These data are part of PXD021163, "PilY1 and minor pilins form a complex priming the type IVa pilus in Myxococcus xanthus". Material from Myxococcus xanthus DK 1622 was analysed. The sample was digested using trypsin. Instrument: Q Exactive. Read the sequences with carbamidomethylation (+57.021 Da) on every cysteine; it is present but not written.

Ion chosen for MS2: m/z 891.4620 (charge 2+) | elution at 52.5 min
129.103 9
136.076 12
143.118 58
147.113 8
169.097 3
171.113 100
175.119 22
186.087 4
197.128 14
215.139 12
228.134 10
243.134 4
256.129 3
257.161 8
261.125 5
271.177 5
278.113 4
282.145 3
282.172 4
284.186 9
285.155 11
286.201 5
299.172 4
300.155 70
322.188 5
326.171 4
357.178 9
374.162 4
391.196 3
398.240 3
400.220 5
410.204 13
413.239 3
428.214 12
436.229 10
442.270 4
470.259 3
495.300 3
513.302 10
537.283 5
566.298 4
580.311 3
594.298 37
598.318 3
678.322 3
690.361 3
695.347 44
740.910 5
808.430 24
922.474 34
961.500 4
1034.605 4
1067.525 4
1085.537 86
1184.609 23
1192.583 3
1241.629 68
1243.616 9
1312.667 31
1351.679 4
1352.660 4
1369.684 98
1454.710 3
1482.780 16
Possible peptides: {"GLEIGAGVYNLTGTNFR": "high"}
Mods: none
Chemical formula: C79H124N22O25
Monoisotopic mass: 1780.9108 Da
Error: -0.8 ppm
From protein: TonB-dependent receptor (MXAN_6547, Q1CY54)
Species: Myxococcus xanthus
Precursor neutral mass: 1780.909 Da
Stretches of unproven order: G1-L2
Identified fragments: 171.11 -> b2, 1369.68 -> y13, 1085.54 -> y9, 300.16 -> b3, 1241.63 -> y11, 143.12 -> a2, 695.35 -> y6, 594.30 -> y5, 922.47 -> y8, 1312.67 -> y12, 808.43 -> y7, 1184.61 -> y10, 175.12 -> y1, 1482.78 -> y14, 197.13 -> int(LT-H2O), 136.08 -> imm(Y), 215.14 -> int(LT), 285.16 -> int(GAGV), 436.23 -> y3, 228.13 -> int(NL), 537.28 -> y4, 322.19 -> y2, 299.17 -> int(IGAG), 278.11 -> int(YN), 1352.66 -> y13-NH3, 1351.68 -> y13-H2O, 442.27 -> a5, 186.09 -> int(GAG), 243.13 -> int(LE), 1067.53 -> y9-H2O, 391.20 -> int(YNL), 413.24 -> b4, 282.15 -> b3-H2O, 598.32 -> b7, 580.31 -> b7-H2O, 470.26 -> b5, 678.32 -> y6-NH3